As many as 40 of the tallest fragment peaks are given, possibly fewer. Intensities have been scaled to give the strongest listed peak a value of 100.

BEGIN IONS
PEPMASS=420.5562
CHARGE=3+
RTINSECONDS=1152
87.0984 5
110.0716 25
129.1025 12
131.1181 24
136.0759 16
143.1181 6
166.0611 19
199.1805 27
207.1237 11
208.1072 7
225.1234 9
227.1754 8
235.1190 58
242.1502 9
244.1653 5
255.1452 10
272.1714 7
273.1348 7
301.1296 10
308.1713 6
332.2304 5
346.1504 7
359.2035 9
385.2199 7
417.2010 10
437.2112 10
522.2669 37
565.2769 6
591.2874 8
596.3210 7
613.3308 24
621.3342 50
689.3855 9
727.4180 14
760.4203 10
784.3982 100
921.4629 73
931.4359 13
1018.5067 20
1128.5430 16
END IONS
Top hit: IQPHYVYSPR 0.99
Mods: none | Bonds covered: 7 of 9 | Organism: Sordaria macrospora | Measured neutral mass: 1258.647 Da | Residues the ladder does not order: I1-Q2, P9-R10
Fragment assignments:
* 110.0716 = Imm-H
* 136.0759 = Imm-Y
* 207.1237 = internal PH-CO
* 225.1234 = b2-NH3
* 235.1190 = internal PH
* 242.1502 = b2
* 255.1452 = y2-NH3
* 272.1714 = y2
* 273.1348 = internal HY-CO
* 301.1296 = internal HY
* 359.2035 = y3
* 522.2669 = y4
* 565.2769 = y9-NH3(2+)
* 621.3342 = y5
* 784.3982 = y6
* 921.4629 = y7
* 1018.5067 = y8
Likely co-fragmented peptide: AHVEPGASGLAEEVKGK, 4+, precursor 420.47. Ions: b3 308.1713, y3 332.2304, b4 437.2112, b6 591.2874, y6 689.3855, y7 760.4203

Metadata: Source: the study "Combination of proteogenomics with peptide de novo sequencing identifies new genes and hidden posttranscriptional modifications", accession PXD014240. The specimen is from Sordaria macrospora. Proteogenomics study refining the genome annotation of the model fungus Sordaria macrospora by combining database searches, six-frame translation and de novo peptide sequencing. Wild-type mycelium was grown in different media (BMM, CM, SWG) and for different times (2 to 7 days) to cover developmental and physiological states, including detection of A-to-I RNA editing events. Conditions of this sample: strain: R19027 (wild type); genotype: wild type; genome: PRJNA391581; material: mycelium; time: 7 days; medium: BMM liquid medium; method: trypsin digestion, pH 8. Peptides were generated by digestion with trypsin.